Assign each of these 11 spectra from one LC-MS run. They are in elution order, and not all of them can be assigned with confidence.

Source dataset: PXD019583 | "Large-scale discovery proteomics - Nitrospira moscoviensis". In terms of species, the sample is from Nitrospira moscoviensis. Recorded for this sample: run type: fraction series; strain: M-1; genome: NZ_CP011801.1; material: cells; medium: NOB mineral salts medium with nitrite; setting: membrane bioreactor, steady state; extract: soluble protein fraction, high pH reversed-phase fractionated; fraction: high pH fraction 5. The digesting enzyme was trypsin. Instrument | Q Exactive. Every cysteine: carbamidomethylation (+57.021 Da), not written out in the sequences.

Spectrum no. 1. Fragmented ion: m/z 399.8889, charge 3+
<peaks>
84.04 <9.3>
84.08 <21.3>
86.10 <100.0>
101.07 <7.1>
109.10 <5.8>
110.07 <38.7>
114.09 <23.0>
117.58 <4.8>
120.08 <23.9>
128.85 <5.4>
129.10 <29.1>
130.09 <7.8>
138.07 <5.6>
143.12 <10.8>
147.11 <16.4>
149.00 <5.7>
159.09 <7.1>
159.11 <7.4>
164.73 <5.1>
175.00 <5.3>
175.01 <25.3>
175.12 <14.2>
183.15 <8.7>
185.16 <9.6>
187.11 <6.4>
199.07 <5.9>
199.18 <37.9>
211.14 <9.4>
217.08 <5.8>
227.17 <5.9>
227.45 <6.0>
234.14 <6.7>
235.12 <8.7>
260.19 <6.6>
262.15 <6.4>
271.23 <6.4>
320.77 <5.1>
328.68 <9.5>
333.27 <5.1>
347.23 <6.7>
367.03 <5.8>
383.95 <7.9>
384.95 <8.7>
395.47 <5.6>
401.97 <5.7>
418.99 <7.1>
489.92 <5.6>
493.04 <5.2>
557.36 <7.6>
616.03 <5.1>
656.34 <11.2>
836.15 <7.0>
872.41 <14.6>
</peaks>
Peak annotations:
mz,ion
175.12,y1 +R
262.15,y2 +S
656.34,y6
328.68,y6^2
872.41,y8 +SE
227.17,b2 +LI
199.18,a2
84.04,imm. E-18
86.10,imm. L/I
110.07,imm. H
Proposed sequence: LIVSESGIHSR (0.99)
Elemental formula: C51H88N16O17
Explained intensity: 39%
Residues the ladder does not order: S4-E5, S6-H9

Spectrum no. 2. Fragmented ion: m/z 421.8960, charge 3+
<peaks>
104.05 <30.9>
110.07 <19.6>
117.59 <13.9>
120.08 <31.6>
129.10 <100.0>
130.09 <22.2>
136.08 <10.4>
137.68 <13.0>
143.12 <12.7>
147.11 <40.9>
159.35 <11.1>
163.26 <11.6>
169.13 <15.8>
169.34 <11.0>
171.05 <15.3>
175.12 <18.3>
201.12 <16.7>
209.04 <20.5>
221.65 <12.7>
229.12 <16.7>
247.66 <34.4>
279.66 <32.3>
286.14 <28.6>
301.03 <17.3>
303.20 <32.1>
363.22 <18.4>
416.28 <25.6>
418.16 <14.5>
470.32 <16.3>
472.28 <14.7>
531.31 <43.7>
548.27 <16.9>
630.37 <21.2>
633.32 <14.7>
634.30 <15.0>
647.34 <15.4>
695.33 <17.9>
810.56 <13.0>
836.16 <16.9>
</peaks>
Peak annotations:
mz,ion
147.11,y1 +K
303.20,y3 +GV
416.28,y4 +I
531.31,y5 +D
634.30,b6
129.10,y1-18
130.09,y1-17
286.14,DIG internal
104.05,imm. M
Proposed sequence: IKGGMM[Oxidation]VDIGVK (0.45); else IKGGM[Oxidation]MVDIGVK (0.40)
The doubt is over which residue is modified.

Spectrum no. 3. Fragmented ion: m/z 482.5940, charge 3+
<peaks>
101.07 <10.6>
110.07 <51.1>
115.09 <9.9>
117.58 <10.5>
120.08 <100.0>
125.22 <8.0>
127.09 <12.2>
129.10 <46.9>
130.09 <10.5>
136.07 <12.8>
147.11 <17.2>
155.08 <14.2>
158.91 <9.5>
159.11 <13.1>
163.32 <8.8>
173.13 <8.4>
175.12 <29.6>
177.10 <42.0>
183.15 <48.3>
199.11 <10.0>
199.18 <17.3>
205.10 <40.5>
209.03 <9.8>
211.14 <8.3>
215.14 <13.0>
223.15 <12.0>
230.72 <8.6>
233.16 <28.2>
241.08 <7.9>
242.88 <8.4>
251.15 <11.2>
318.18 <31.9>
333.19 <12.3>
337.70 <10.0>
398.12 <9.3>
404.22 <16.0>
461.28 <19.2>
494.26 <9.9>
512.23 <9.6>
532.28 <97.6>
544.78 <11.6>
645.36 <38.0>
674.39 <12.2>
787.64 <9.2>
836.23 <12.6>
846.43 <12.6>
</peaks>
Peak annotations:
mz,ion
147.11,y1 +K
461.28,y4 +TGR
674.39,y7 +GGV
337.70,y7^2
846.43,y9 +GD
544.78,y11^2 +LE
129.10,y1-18
130.09,y1-17
233.16,a2
512.23,PLEGD internal
120.08,imm. F
Proposed sequence: LFPLEGDGGVTGRK (0.90)
Elemental formula: C64H104N18O20
Explained intensity: 29%
Residues the ladder does not order: L1-P3, L4-E5, G6-D7, G8-V10, T11-R13

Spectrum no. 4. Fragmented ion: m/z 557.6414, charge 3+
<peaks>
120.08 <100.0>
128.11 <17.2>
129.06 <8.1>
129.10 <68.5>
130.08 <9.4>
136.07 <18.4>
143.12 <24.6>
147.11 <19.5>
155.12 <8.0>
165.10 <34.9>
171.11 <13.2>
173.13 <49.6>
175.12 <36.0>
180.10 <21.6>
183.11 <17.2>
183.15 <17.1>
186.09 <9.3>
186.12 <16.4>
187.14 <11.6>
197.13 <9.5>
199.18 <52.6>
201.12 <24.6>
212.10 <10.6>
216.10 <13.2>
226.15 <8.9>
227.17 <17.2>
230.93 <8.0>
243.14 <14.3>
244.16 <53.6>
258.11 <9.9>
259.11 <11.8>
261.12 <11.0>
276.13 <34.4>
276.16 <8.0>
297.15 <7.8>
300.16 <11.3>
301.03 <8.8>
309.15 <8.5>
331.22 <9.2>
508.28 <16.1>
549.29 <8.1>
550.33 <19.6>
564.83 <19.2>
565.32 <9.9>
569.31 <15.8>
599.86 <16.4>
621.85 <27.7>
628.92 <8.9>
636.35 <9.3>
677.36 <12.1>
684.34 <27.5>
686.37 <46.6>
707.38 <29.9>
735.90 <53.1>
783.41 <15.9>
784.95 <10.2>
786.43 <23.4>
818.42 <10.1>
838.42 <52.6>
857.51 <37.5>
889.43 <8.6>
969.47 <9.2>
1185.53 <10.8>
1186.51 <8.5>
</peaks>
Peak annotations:
mz,ion
175.12,y1 +R
331.22,y2 +R
564.83,y10^2
621.85,y11^2 +N
686.37,y12^2 +E
735.90,y13^2 +V
786.43,y14^2 +T
201.12,b2 +VT
677.36,y12-18^2
183.11,b2-18
173.13,a2
Proposed sequence: VTVENGVLTLQGERR (0.99)
Elemental formula: C70H123N23O24
Explained intensity: 24%
Residues the ladder does not order: G6-E13

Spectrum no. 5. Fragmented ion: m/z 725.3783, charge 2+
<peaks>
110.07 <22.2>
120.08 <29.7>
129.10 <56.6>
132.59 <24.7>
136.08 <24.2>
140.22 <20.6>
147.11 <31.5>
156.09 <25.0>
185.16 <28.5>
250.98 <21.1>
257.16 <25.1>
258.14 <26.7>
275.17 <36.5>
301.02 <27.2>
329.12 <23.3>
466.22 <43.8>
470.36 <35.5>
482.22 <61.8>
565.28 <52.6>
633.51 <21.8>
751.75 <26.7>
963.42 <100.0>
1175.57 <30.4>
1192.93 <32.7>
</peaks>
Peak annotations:
mz,ion
147.11,y1 +K
275.17,y2 +Q
466.22,b4
565.28,b5 +V
963.42,b8 +PWD
482.22,b8^2
1175.57,b10 +VL
129.10,y1-18
257.16,y2-18
258.14,y2-17
110.07,imm. H
Proposed sequence: RGHDVPWDVLQK (0.90)
Elemental formula: C65H100N20O18
Explained intensity: 59%
Residues the ladder does not order: R1-D4, P6-D8, V9-L10

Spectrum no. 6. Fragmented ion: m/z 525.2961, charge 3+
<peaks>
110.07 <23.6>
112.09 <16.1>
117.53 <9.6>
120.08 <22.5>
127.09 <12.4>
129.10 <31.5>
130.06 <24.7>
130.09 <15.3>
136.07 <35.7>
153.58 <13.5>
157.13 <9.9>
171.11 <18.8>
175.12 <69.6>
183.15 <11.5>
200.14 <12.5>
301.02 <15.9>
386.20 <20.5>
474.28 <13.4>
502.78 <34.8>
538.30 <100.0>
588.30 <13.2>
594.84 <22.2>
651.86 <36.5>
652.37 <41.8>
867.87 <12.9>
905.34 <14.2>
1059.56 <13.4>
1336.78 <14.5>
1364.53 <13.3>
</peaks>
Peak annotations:
mz,ion
175.12,y1 +R
474.28,y8^2
502.78,y9^2 +G
538.30,y10^2 +A
594.84,y11^2 +I
651.86,y12^2 +N
386.20,b4
171.11,GL internal
112.09,imm. R-17
652.37,y12^2 13C
Proposed sequence: TGLNIAGPPPRPLDR (0.90)
Elemental formula: C69H116N22O20
Explained intensity: 54%
Residues the ladder does not order: T1-L3, P8-D14

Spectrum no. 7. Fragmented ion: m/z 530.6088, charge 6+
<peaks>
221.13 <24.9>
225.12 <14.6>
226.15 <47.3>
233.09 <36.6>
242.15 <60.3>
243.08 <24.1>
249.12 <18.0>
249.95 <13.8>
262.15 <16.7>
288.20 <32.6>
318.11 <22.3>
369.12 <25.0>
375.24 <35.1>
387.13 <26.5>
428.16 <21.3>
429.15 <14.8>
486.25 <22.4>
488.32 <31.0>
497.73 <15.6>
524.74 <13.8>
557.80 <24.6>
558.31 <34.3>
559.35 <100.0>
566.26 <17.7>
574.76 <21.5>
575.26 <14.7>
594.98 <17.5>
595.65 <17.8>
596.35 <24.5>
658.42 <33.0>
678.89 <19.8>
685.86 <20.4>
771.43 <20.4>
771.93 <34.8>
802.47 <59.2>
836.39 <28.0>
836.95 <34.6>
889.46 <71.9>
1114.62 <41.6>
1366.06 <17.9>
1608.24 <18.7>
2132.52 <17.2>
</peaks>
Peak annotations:
mz,ion
889.46,y8
1114.62,y10 +PK
557.80,y10^2
771.43,y14^2
836.95,y15^2 +M
558.31,y15^3
249.12,b2 +FT
836.39,b7
524.74,b9-17^2
574.76,b10-18^2
575.26,b10-17^2
221.13,a2
318.11,MAD internal
771.93,y14^2 13C
Proposed sequence: FTDKQSETQTVLQMADLKPKPATEESKK (0.60)

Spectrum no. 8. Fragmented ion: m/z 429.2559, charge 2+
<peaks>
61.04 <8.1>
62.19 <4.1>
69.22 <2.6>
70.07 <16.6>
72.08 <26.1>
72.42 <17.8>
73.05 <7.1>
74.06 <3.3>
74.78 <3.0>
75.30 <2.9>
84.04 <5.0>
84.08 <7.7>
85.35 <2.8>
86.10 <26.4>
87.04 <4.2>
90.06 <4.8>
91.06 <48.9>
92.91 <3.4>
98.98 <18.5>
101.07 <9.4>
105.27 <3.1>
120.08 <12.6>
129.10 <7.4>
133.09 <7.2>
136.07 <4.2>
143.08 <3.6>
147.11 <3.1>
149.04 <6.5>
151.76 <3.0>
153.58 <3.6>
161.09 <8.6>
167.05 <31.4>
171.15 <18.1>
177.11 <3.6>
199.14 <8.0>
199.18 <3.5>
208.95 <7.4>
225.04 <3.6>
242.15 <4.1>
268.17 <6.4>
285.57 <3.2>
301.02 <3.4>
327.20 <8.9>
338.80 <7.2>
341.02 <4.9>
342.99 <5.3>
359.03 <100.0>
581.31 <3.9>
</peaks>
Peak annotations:
mz,ion
90.06,y1 +A
161.09,y2 +A
199.14,b2 +VV
143.08,y2-18
268.17,b3-18
171.15,a2
72.08,imm. V
84.04,imm. Q-17
86.10,imm. L/I
101.07,imm. Q
Proposed sequence: VVSVLQAAA (0.90)
Elemental formula: C38H68N10O12
Explained intensity: 23%
Residues the ladder does not order: S3-A7

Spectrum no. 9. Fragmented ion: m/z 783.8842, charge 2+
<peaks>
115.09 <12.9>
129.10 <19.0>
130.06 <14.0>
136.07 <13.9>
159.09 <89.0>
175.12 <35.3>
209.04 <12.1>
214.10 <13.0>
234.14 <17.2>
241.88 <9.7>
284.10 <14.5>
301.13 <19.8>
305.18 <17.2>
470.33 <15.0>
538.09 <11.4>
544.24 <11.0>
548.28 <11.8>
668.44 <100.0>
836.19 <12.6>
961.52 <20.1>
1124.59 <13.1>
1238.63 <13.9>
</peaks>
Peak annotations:
mz,ion
234.14,y2 +SK
305.18,y3 +A
548.28,y5 +GW
961.52,y9
1124.59,y10 +Y
1238.63,y11 +N
129.10,y1-18
115.09,a2
301.13,WN internal
136.07,imm. Y
159.09,imm. W
Proposed sequence: AAWNYAVDKGWASK (0.90)
Elemental formula: C73H103N19O20
Explained intensity: 50%
Residues the ladder does not order: A1-W3, A6-K9, G10-W11, S13-K14

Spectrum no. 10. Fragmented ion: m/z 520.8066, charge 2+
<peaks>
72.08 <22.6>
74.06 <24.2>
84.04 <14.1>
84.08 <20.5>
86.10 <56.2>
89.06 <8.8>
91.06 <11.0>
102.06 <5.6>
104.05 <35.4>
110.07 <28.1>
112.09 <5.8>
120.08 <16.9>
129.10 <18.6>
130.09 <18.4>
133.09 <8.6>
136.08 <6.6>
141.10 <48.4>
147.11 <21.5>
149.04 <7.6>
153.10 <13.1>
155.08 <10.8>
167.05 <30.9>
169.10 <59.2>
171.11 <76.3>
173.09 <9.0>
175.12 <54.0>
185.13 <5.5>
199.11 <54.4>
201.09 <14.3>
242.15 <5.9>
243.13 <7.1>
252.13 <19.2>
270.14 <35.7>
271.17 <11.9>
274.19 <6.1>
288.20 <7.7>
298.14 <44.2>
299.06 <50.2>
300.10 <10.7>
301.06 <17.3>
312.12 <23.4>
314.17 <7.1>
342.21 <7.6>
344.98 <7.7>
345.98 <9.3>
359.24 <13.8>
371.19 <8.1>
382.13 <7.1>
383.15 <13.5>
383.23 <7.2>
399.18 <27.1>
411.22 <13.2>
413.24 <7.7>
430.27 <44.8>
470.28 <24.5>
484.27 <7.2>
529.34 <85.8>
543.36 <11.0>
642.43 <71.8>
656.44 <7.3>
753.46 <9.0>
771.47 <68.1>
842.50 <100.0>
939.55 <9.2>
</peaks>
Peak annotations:
mz,ion
175.12,y1 +R
288.20,y2 +L
359.24,y3 +A
430.27,y4 +A
529.34,y5 +V
642.43,y6 +I
771.47,y7 +E
842.50,y8 +A
939.55,y9 +P
470.28,y9^2
199.11,b2 +TP
270.14,b3 +A
399.18,b4 +E
271.17,y2-17
342.21,y3-17
753.46,y7-18
252.13,b3-18
74.06,a1
171.11,a2
242.15,a3
371.19,a4
141.10,PA-28 internal
169.10,PA internal
173.09,AE-28 internal
185.13,AL internal
201.09,AE internal
243.13,EI internal
298.14,PAE internal
314.17,AEI internal
411.22,PAEI internal
72.08,imm. V
84.04,imm. E-18
86.10,imm. L/I
102.06,imm. E
112.09,imm. R-17
Proposed sequence: TPAEIVAALR (0.99)
Elemental formula: C46H81N13O14
Explained intensity: 71%
Residues the ladder does not order: none

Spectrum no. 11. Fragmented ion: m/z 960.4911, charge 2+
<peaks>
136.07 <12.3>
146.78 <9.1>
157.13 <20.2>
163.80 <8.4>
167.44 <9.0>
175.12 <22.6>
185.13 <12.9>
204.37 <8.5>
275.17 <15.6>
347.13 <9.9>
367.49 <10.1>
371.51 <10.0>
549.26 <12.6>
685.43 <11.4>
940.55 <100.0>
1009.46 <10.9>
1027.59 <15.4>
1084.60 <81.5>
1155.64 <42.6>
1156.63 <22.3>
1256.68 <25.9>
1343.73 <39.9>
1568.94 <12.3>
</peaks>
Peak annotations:
mz,ion
175.12,y1 +R
685.43,y7
940.55,y10 +PGT
1027.59,y11 +S
1084.60,y12 +G
1155.64,y13 +A
1256.68,y14 +T
1343.73,y15 +S
185.13,b2 +AL
157.13,a2
136.07,imm. Y
Proposed sequence: ALGDGYSTAGSPGTGLGAVLR (0.90)
Elemental formula: C82H134N24O29
Explained intensity: 74%
Residues the ladder does not order: A1-L2, G3-Y6, P12-T14, G15-L20